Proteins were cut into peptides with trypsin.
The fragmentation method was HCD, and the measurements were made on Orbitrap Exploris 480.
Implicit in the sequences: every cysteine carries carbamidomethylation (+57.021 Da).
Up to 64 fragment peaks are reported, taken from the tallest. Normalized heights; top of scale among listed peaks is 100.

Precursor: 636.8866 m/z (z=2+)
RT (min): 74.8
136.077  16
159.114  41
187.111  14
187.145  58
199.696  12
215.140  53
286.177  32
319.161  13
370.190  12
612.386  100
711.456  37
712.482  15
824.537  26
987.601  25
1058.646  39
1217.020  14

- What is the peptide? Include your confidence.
  TLAYLVPVIQR
Probability: 99%

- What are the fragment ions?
  Imm-Y	136.077
a2	187.145
b2	215.140
b3	286.177
y5	612.386
y6	711.456
y7	824.537
y8	987.601
y9	1058.646

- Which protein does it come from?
  DEAD-box ATP-dependent RNA helicase 50 (RH50, Q8GUG7), residues 425 to 435 (not unique: other genes encoding it, 2).

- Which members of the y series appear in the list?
  y5, y6, y7, y8 and y9.

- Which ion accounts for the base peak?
  The signal at m/z 612.386 corresponds to y5, namely the last 5 residues (PVIQR), charge 1+.